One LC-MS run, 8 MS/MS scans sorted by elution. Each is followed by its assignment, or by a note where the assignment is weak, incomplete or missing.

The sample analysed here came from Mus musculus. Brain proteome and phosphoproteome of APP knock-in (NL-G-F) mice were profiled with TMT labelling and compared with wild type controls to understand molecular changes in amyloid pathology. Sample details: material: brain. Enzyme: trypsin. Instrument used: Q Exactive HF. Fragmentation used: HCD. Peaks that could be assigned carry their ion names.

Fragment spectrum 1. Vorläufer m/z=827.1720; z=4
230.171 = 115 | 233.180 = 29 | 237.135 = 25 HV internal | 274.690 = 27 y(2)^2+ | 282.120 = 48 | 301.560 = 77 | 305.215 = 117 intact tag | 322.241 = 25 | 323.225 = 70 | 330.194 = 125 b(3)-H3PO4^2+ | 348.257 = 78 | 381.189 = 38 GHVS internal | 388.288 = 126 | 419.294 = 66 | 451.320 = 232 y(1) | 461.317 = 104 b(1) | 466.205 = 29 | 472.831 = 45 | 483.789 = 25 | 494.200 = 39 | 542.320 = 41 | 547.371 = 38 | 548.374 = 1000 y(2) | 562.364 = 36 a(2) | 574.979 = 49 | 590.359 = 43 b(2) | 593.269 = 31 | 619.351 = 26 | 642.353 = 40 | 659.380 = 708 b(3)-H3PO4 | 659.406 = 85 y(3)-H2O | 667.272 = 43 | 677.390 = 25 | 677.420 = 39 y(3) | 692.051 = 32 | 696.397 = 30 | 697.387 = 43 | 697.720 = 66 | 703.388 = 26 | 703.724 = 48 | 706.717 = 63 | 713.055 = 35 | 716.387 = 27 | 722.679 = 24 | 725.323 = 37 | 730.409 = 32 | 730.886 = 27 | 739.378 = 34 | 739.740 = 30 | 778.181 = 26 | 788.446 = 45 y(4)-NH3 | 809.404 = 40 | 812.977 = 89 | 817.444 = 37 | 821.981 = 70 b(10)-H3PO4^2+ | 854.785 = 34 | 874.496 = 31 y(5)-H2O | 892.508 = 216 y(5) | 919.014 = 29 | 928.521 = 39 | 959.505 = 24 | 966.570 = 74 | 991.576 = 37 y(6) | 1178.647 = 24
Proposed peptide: [+304.2071]-RES[+79.9663]PPAGQK[+304.2071]TPDS[+79.9663]GHVSQEPK[+304.2071] at M+1, tentative; alternatively [+304.2071]-RESPPAGQK[+304.2071]T[+79.9663]PDS[+79.9663]GHVSQEPK[+304.2071] at M+1, doubtful; alternatively [+304.2071]-RES[+79.9663]PPAGQK[+304.2071]T[+79.9663]PDSGHVSQEPK[+304.2071] at M+1, doubtful
Too few site-determining ions to place the modification firmly.
Protein's organism: Mus musculus

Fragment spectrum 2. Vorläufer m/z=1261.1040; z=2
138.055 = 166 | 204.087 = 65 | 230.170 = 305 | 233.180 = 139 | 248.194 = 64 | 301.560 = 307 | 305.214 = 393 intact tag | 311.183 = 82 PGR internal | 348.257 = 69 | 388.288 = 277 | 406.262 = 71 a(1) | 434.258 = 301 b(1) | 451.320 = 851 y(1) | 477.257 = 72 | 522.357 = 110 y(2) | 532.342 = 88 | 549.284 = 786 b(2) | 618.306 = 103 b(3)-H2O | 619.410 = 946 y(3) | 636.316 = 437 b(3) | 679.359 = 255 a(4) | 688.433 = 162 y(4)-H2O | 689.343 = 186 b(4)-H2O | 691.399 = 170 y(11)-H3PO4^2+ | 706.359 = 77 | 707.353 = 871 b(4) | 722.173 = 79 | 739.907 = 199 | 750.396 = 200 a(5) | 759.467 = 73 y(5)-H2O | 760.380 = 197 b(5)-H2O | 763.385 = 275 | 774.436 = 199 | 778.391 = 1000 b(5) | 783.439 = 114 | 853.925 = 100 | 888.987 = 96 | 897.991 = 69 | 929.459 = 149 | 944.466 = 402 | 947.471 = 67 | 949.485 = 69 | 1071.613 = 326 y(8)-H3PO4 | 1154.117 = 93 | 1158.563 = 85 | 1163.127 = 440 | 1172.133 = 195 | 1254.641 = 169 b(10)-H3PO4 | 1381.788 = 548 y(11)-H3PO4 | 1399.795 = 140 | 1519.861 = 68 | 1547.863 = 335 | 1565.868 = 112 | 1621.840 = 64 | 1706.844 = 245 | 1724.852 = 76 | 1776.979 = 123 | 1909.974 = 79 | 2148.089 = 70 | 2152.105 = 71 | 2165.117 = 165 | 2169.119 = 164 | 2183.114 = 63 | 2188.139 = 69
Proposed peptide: [+304.2071]-EN[+0.9840]SAAPS[+79.9663]PGRPQS[+79.9663]ASPAK[+304.2071], fairly confident
Precursor error: +1.1 ppm | Explained intensity: 57% | Protein's organism: Mus musculus | Order not fixed by the main ion series: P6-S15

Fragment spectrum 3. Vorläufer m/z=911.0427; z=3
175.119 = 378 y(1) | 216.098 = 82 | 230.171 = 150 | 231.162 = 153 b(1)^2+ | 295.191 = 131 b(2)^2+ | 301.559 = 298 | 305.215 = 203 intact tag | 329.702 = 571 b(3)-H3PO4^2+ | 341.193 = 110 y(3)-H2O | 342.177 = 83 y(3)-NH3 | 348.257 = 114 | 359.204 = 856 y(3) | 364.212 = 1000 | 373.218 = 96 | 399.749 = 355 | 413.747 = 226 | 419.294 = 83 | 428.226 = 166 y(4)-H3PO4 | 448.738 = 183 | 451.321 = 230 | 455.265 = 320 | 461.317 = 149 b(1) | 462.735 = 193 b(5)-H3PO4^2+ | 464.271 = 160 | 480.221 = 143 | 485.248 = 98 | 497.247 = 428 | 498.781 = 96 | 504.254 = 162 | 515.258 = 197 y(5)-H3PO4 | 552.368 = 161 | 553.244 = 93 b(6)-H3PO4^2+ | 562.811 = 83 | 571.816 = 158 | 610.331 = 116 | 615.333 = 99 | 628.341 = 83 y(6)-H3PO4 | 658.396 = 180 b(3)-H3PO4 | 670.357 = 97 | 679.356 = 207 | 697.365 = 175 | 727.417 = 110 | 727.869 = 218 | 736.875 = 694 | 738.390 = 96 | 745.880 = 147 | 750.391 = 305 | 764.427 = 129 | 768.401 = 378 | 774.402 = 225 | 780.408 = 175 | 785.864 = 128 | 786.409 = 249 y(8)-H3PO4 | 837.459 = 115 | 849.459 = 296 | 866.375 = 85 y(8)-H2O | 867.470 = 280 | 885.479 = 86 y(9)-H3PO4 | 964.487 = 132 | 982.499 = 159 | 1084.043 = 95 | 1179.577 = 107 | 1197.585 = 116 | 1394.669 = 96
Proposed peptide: [+304.2071]-RQS[+79.9663]S[+79.9663]VT[+79.9663]SQSQDVASLSS[+79.9663]PSR, tentative; alternatively [+304.2071]-RQS[+79.9663]SVTS[+79.9663]QS[+79.9663]QDVASLSS[+79.9663]PSR, doubtful; alternatively [+304.2071]-RQS[+79.9663]SVT[+79.9663]S[+79.9663]QSQDVASLSS[+79.9663]PSR, doubtful; alternatively [+304.2071]-RQS[+79.9663]SVT[+79.9663]SQS[+79.9663]QDVASLSS[+79.9663]PSR, doubtful
Too few site-determining ions to place the modification firmly.

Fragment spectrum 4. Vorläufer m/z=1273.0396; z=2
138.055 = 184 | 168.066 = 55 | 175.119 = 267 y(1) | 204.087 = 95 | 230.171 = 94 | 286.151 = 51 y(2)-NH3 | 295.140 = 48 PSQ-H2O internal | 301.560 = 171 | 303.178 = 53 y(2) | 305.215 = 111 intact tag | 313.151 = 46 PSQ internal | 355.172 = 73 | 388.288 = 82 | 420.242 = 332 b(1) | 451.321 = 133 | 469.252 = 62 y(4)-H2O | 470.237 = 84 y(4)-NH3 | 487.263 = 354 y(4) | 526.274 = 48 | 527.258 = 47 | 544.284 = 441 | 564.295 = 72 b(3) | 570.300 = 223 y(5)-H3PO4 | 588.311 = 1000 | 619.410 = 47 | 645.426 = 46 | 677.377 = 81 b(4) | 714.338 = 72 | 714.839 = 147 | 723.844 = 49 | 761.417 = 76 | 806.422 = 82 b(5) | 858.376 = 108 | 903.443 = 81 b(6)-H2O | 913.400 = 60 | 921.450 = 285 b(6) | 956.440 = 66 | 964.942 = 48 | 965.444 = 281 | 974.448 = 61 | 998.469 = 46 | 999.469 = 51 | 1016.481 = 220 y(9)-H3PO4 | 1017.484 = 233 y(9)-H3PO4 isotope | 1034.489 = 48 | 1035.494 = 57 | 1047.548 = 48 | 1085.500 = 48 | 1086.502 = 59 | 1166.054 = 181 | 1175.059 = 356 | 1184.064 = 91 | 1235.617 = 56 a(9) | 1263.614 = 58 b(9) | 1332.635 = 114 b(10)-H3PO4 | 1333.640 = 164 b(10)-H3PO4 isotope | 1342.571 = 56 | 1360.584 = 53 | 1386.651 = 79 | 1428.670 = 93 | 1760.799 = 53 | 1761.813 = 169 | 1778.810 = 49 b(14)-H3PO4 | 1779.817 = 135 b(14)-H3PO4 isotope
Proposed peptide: [+304.2071]-DSGLEDGRES[+79.9663]PSFDT[+79.9663]PSQR at M+1, leaning; alternatively [+304.2071]-DSGLEDGRES[+79.9663]PS[+79.9663]FDTPSQR at M+1, doubtful
Too few site-determining ions to place the modification firmly.
Protein's organism: Mus musculus

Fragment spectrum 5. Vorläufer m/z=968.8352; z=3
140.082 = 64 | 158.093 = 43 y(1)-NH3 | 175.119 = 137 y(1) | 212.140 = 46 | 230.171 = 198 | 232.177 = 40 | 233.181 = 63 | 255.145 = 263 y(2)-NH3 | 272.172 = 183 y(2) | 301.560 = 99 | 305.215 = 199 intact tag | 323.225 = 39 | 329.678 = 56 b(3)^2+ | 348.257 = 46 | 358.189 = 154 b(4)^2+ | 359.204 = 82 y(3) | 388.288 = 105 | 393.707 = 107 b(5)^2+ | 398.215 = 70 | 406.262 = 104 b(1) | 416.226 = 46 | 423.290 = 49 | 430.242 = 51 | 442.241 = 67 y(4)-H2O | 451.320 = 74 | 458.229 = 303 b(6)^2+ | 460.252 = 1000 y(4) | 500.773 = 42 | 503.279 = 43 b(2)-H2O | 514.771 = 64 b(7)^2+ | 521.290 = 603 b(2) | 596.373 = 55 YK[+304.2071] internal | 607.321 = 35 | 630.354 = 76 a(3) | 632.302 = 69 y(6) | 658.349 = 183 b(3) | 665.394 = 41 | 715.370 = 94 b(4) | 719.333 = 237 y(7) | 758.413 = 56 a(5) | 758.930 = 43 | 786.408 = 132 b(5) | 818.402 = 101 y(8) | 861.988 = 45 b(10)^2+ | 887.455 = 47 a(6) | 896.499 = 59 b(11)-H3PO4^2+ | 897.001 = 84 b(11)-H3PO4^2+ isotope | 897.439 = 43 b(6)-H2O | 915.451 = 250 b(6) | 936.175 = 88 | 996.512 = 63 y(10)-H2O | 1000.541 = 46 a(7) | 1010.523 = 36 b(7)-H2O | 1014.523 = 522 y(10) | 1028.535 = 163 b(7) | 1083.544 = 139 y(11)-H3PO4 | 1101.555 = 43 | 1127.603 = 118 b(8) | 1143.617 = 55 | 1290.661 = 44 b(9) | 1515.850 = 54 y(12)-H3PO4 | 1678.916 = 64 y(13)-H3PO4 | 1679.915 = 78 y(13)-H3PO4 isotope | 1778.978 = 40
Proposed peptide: [+304.2071]-TDHGAEIVYK[+304.2071]S[+79.9663]PVVSGDTSPR at M+1, confident
Explained intensity: 82% | Protein's organism: Mus musculus | Order not fixed by the main ion series: P12-V13, G16-D17

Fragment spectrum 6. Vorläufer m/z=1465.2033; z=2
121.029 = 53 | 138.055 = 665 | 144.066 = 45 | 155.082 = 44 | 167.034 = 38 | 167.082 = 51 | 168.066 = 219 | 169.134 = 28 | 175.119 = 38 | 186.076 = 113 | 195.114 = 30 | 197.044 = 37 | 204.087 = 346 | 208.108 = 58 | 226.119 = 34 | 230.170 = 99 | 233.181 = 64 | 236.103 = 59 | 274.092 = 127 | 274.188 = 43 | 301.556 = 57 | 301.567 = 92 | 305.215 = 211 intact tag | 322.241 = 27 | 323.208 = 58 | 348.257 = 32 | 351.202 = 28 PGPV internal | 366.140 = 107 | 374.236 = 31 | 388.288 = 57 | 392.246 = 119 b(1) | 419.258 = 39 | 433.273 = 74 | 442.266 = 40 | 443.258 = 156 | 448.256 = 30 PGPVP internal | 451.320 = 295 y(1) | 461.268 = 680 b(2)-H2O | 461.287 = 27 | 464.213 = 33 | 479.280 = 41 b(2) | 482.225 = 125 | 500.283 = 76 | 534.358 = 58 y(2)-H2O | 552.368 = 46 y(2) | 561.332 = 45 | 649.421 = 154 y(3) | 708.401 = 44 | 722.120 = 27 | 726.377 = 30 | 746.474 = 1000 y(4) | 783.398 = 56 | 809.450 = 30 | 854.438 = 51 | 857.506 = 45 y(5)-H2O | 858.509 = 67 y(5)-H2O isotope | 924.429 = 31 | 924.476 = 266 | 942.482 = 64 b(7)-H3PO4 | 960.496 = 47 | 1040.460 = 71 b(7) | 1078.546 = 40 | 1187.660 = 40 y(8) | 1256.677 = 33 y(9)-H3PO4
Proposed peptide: [+304.2071]-SSPPAT[+79.9663]DPGPVPSS[+79.9663]PSQEPPTK[+304.2071] at M+1, tentative; alternatively [+304.2071]-SSPPATDPGPVPS[+79.9663]S[+79.9663]PSQEPPTK[+304.2071] at M+1, doubtful; alternatively [+304.2071]-SS[+79.9663]PPATDPGPVPSS[+79.9663]PSQEPPTK[+304.2071] at M+1, doubtful; alternatively [+304.2071]-SSPPAT[+79.9663]DPGPVPS[+79.9663]SPSQEPPTK[+304.2071] at M+1, doubtful
Too few site-determining ions to place the modification firmly.
Protein's organism: Mus musculus

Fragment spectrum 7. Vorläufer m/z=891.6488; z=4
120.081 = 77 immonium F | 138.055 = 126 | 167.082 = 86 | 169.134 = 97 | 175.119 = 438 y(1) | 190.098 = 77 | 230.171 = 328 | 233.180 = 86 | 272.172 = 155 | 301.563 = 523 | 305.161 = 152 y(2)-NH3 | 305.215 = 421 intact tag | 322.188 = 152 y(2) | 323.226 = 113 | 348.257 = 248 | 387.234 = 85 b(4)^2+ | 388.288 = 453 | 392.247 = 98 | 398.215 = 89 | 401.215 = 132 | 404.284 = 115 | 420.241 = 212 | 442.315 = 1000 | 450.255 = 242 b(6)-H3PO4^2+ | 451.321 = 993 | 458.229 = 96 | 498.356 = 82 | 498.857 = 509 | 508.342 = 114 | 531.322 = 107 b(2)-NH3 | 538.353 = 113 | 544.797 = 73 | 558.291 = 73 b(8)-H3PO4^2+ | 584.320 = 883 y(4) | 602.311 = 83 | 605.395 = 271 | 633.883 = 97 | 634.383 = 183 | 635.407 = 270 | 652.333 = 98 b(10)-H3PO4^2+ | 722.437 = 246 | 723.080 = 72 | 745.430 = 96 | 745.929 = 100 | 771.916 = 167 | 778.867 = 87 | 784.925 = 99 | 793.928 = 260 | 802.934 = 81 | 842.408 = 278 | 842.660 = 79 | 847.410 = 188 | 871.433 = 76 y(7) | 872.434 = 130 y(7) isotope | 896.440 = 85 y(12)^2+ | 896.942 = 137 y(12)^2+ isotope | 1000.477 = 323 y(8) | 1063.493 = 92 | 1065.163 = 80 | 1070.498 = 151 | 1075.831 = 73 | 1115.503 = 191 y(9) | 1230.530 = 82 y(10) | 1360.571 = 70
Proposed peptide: [+304.2071]-RSPQGS[+79.9663]SESTSS[+79.9663]DK[+304.2071]EDDEATDYVFR at M+2, tentative; alternatively [+304.2071]-RSPQGS[+79.9663]SESTS[+79.9663]SDK[+304.2071]EDDEATDYVFR at M+2, doubtful; alternatively [+304.2071]-RSPQGS[+79.9663]SES[+79.9663]TSSDK[+304.2071]EDDEATDYVFR at M+2, doubtful; alternatively [+304.2071]-RSPQGS[+79.9663]SEST[+79.9663]SSDK[+304.2071]EDDEATDYVFR at M+2, doubtful
Too few site-determining ions to place the modification firmly.
Protein's organism: Mus musculus

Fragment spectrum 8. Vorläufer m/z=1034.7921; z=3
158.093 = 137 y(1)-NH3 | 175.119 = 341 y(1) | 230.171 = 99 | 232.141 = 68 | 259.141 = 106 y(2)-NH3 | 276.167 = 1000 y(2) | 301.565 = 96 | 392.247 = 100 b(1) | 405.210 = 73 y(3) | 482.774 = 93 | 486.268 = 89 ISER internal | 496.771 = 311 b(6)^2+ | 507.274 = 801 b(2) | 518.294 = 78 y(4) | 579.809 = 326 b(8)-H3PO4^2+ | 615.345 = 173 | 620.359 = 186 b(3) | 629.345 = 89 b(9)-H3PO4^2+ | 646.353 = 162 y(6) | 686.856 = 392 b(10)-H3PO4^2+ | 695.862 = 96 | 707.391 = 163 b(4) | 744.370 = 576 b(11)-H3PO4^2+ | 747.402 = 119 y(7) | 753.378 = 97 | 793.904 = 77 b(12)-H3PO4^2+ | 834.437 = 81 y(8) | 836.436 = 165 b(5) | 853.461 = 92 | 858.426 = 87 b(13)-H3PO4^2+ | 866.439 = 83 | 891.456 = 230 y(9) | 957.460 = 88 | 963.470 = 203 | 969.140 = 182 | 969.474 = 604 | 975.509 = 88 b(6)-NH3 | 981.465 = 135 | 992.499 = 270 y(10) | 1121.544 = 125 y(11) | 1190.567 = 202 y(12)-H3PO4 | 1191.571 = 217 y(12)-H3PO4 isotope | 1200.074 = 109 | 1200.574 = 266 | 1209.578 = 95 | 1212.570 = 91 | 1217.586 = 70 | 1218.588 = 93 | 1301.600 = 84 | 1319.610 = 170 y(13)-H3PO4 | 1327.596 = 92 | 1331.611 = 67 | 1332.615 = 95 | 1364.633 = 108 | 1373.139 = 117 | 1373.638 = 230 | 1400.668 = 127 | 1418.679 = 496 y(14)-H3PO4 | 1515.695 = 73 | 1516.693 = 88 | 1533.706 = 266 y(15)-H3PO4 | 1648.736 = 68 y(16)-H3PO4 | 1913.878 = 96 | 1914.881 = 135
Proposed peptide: [+304.2071]-SDISERPS[+79.9663]VDDVES[+79.9663]ETGSTGALETR at M+1, confident
Explained intensity: 65% | Order not fixed by the main ion series: P7-S14, G20-A21